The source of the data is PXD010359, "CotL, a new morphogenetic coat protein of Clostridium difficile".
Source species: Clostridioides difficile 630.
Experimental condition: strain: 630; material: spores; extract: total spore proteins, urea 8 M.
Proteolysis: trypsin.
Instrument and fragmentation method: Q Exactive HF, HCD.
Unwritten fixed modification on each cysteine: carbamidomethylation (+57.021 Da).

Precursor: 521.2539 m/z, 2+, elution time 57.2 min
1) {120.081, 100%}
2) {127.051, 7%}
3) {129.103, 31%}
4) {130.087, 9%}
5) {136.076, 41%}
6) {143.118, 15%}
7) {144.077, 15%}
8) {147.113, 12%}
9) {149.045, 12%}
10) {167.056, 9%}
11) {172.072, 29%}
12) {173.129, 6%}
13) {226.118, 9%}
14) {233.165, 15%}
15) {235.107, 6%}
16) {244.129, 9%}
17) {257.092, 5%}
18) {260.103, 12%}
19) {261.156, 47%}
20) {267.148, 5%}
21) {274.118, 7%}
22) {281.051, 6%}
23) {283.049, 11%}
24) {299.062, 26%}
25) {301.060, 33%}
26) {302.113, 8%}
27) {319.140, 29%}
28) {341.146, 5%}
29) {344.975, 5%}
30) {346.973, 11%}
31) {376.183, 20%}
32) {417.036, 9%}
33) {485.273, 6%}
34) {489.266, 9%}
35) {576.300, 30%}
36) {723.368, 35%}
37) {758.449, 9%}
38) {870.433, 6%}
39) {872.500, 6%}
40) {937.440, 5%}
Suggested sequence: NGFFSIDNK
Posterior probability: 99%
Modifications: none | Molecular formula: C47H68N12O15 | Calculated monoisotopic mass: 1040.4927 Da | Precursor mass error: +0.5 ppm | Matched intensity: 59% | Bond coverage: 7 of 8 | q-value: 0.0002 | Protein match: Glutamine--tRNA ligase (glnS, Q188C8) | Residues: 523-531 | Protein's organism: Clostridioides difficile | Observed mass: 1040.493 Da
Labelled peaks:
120.081 Imm-F
129.103 y1-H2O
130.087 y1-NH3
144.077 a2
147.113 y1
172.072 b2
235.107 int. FS
244.129 y2-NH3
261.156 y2
302.113 b3-NH3
319.140 b3
376.183 y3
489.266 y4
576.300 y5
723.368 y6
870.433 y7